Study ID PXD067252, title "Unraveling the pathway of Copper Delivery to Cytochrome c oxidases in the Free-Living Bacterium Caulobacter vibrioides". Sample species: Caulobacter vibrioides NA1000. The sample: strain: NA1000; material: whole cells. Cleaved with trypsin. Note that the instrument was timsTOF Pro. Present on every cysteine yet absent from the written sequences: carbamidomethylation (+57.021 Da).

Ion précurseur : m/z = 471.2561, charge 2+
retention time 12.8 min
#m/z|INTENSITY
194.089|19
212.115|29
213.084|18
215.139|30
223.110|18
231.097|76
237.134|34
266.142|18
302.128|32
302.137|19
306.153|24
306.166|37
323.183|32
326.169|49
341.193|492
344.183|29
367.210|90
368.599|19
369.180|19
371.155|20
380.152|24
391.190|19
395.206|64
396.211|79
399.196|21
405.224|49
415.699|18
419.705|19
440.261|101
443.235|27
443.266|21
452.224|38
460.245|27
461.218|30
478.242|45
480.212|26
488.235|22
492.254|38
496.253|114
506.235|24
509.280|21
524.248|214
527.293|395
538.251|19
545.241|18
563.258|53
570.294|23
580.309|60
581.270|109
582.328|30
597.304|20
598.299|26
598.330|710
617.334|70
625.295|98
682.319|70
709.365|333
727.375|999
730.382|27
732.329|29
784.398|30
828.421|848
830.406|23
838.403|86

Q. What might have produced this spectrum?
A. LTEASVHGK
Confidence in the match: 99%

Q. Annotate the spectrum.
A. 727.375 = y7 | 828.421 = y8 | 598.330 = y6 | 341.193 = y3 | 527.293 = y5 | 709.365 = y7-H2O | 440.261 = y4 | 231.097 = int TE | 395.206 = int ASVH | 326.169 = b3-H2O | 237.134 = int VH | 323.183 = y3-H2O | 215.139 = b2 | 344.183 = b3 | 509.280 = y5-H2O | 302.137 = int TEA

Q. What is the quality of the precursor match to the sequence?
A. By calculation the m/z is 471.2562, which means an error of -0.2 ppm.

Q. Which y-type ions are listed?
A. y3, y4, y5, y6, y7 and y8.

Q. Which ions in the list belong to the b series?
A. b2 and b3.